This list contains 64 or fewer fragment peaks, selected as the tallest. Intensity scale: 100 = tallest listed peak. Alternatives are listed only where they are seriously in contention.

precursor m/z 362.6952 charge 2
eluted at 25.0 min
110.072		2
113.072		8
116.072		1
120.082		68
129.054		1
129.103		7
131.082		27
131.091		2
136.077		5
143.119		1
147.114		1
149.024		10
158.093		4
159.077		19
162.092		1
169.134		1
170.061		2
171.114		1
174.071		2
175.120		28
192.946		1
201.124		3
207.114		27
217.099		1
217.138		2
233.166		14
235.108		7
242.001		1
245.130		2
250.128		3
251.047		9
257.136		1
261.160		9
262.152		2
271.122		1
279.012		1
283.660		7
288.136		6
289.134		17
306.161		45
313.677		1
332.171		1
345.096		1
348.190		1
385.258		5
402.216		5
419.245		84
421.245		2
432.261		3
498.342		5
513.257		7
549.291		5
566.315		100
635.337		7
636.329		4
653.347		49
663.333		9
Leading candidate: ASFLMR, probability 99%
Modifications: none; Calculated monoisotopic mass: 723.3738 Da; Error: +2.8 ppm; Explained intensity: 83%; Backbone bonds with an ion: 5 of 5; Protein: GRB2-associated-binding protein 2 (GAB2, Q9UQC2)
Identified fragments:
immonium F	120.082
a2	131.082
y1-NH3	158.093
b2	159.077
y1	175.120
SF-CO internal	207.114
SF-H2O internal	217.099
FL-CO internal	233.166
SF internal	235.108
FL internal	261.160
y4 2+	283.660
b3-H2O	288.136
y2-NH3	289.134
y2	306.161
y3-NH3	402.216
y3	419.245
y4-NH3	549.291
y4	566.315
y5-H2O	635.337
y5	653.347

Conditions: The origin of the sample is Homo sapiens. Protease: trypsin. Fragmentation technique: HCD.